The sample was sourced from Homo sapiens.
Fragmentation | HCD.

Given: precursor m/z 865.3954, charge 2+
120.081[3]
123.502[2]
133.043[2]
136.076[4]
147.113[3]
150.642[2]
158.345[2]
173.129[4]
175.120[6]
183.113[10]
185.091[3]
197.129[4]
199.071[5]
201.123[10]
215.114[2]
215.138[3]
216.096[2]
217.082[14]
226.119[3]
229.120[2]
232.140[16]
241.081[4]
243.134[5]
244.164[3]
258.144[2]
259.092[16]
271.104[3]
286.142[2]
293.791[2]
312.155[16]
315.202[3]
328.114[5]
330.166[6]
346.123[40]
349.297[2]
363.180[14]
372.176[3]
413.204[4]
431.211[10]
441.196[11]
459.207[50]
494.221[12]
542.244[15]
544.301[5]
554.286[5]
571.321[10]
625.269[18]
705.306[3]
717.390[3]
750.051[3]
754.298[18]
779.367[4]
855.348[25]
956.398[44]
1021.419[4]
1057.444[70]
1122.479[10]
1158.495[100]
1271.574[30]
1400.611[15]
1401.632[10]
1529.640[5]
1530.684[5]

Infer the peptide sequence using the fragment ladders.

With m/z 865.3954 and charge 2+, the precursor has a neutral mass of 1728.776 Da.

For the y series, read from the C-terminus and start from water plus a proton (19.018):
y1 175.120: +156.102 = R
y2 232.140: +57.020 = G
y3 363.180: +131.040 = M
y4 494.221: +131.041 = M
y6 754.298: +260.077 = a gap that could be E + M
y7 855.348: +101.050 = T
y8 956.398: +101.050 = T
y9 1057.444: +101.046 = T
y10 1158.495: +101.051 = T
y11 1271.574: +113.079 = L/I
y12 1400.611: +129.037 = E
From the final y ion to the full peptide (MH+): 329.17 = a gap that this step does not resolve

b series, N-terminal residue first, counted from a proton (1.007):
b2 201.123: +200.116 = a gap that could be L/I + S, or T + V
b3 330.166: +129.043 = E
b4 459.207: +129.041 = E

From these steps alone: <gap 200.116>EELTTTT<gap 260.077>MMGR. Leu and Ile weigh the same, so both are written L.

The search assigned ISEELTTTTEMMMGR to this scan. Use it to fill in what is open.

200.116 = IS (calculated 200.116)
260.077 = EM (calculated 260.083)
Its calculated mass is 1728.773 Da, and the precursor gives 1728.776.

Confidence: 99%
Marked peaks:
  1158.495 y(10)
  1057.444 y(9)
  459.207 b(4)
  956.398 y(8)
  346.123 internal SEE
  1271.574 y(11)
  855.348 y(7)
  754.298 y(6)
  259.092 internal EE
  232.140 y(2)
  312.155 b(3)-H2O
  1400.611 y(12)
  217.082 internal SE
  363.180 y(3)
  494.221 y(4)
  441.196 b(4)-H2O
  201.123 b(2)
  431.211 a(4)
  183.113 b(2)-H2O
  175.120 y(1)
  330.166 b(3)
  243.134 internal EL
  199.071 internal SE-H2O
  328.114 internal SEE-H2O
  554.286 b(5)-H2O
  241.081 internal EE-H2O
  173.129 a(2)
  197.129 internal LT-H2O
  372.176 internal EEL
  215.138 internal LT
  215.114 y(2)-NH3